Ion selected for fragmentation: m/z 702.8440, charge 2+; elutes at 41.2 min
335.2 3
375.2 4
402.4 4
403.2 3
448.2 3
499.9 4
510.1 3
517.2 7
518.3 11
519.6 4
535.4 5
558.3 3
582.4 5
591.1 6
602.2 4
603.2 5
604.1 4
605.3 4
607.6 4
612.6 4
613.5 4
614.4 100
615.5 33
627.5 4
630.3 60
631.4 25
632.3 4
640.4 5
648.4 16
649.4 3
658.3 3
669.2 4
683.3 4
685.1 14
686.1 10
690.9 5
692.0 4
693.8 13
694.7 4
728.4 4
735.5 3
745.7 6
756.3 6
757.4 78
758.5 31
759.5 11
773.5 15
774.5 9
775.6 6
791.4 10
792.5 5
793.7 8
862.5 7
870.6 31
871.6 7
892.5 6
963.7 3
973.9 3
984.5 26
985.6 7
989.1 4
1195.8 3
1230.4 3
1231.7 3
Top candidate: EAGYNIE[Methyl]PDQVR (90%)
Modifications: methylation on E7; Formula: C60H93N17O22; Error: +3.8 ppm; Matched intensity: 70%; Bonds covered: 5 of 11; Measured neutral mass: 1403.673 Da; Stretches of unproven order: E1-Y4, P8-D9, Q10-R12
Ions assigned:
mz,ion
614.4,y5
757.4,y6
630.3,b6-H2O
615.5,y5 isotope
758.5,y6 isotope
870.6,y7
984.5,y8
631.4,b6-H2O isotope
648.4,b6
773.5,b7-H2O
693.8,parent-H2O++
518.3,b5-NH3
791.4,b7
774.5,b7-H2O isotope
985.6,y8 isotope
871.6,y7 isotope
792.5,b7 isotope
535.4,b5
402.4,y3
649.4,b6 isotope

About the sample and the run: Digest: trypsin. These are CID spectra acquired on LTQ Orbitrap Velos. Fragment m/z values are accurate only to about 0.5.